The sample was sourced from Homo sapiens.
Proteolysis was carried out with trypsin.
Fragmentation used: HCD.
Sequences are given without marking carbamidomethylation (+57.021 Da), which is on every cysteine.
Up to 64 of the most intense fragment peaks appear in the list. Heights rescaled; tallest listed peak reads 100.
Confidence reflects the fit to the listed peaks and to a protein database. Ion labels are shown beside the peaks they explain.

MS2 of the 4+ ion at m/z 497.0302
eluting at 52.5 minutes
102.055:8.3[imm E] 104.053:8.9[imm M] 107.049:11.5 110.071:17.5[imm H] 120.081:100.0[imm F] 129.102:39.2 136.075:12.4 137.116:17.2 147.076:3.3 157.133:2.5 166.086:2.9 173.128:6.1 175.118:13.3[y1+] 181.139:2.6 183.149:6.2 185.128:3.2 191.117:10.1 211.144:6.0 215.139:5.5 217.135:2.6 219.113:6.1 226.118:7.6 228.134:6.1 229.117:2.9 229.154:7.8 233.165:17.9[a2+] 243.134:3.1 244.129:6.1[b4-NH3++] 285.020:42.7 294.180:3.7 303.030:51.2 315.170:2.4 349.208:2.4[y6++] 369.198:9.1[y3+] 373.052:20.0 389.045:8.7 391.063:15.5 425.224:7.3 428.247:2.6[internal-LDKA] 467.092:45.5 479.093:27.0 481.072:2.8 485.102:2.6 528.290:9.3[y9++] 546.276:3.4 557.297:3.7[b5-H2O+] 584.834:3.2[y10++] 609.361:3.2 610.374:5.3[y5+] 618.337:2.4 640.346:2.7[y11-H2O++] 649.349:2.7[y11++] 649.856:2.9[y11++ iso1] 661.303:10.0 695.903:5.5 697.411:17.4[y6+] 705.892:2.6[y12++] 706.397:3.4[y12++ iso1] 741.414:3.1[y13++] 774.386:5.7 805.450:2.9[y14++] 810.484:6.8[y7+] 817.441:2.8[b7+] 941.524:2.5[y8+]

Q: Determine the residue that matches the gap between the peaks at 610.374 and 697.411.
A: The distance between the peaks is 87.037, which fits the residue mass of serine (S), 87.032.

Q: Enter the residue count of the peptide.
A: 17 residues long.

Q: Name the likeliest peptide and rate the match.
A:
#1 FLDKALELNMLSLKGHR (99%)

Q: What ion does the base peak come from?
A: The annotation at m/z 120.081 is imm F, which stands for the immonium ion of phenylalanine.

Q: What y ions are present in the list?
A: y1, y3, y5, y6, y7, y8, y9, y10, y11, y12, y13 and y14.